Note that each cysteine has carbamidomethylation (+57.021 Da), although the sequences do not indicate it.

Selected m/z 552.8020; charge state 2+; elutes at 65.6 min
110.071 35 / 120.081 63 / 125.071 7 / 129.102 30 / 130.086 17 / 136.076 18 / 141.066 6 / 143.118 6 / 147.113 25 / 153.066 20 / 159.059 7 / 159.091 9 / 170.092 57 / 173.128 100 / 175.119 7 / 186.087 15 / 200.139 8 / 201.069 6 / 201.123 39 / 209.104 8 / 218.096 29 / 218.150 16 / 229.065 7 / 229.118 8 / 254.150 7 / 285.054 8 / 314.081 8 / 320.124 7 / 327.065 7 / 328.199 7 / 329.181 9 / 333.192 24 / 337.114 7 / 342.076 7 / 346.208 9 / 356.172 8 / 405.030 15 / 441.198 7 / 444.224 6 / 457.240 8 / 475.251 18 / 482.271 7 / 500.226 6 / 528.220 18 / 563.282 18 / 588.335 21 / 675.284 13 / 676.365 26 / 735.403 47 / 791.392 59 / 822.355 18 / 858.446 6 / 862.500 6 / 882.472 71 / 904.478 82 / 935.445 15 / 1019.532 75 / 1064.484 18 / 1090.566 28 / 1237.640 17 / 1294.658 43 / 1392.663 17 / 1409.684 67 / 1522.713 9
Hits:
#1 SIIDITEWK | 0.99
Modified residues: none
Chemical formula: C51H81N11O16
Calculated monoisotopic mass: 1103.5863 Da
Mass error: +2.9 ppm
Intensity explained: 31%
Measured neutral mass: 1103.589 Da
Peptide ends: one end was not made by the enzyme
Order taken from the database: S1-I2, T6-E7
Labelled peaks:
110.071 35 <?> / 120.081 63 <?> / 125.071 7 <?> / 129.102 30 <y1-H2O> / 130.086 17 <y1-NH3> / 136.076 18 <?> / 141.066 6 <?> / 143.118 6 <?> / 147.113 25 <y1> / 153.066 20 <?> / 159.059 7 <?> / 159.091 9 <imm W> / 170.092 57 <?> / 173.128 100 <a2> / 175.119 7 <?> / 186.087 15 <?> / 200.139 8 <?> / 201.069 6 <?> / 201.123 39 <b2> / 209.104 8 <?> / 218.096 29 <?> / 218.150 16 <?> / 229.065 7 <?> / 229.118 8 <?> / 254.150 7 <?> / 285.054 8 <?> / 314.081 8 <?> / 320.124 7 <?> / 327.065 7 <?> / 328.199 7 <?> / 329.181 9 <?> / 333.192 24 <y2> / 337.114 7 <?> / 342.076 7 <?> / 346.208 9 <?> / 356.172 8 <?> / 405.030 15 <?> / 441.198 7 <?> / 444.224 6 <y3-H2O> / 457.240 8 <?> / 475.251 18 <?> / 482.271 7 <?> / 500.226 6 <?> / 528.220 18 <?> / 563.282 18 <y4> / 588.335 21 <?> / 675.284 13 <?> / 676.365 26 <y5> / 735.403 47 <?> / 791.392 59 <y6> / 822.355 18 <?> / 858.446 6 <?> / 862.500 6 <?> / 882.472 71 <?> / 904.478 82 <y7> / 935.445 15 <?> / 1019.532 75 <?> / 1064.484 18 <?> / 1090.566 28 <?> / 1237.640 17 <?> / 1294.658 43 <?> / 1392.663 17 <?> / 1409.684 67 <?> / 1522.713 9 <?>

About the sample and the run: The digesting enzyme was trypsin. The spectra were recorded on Orbitrap Exploris 480.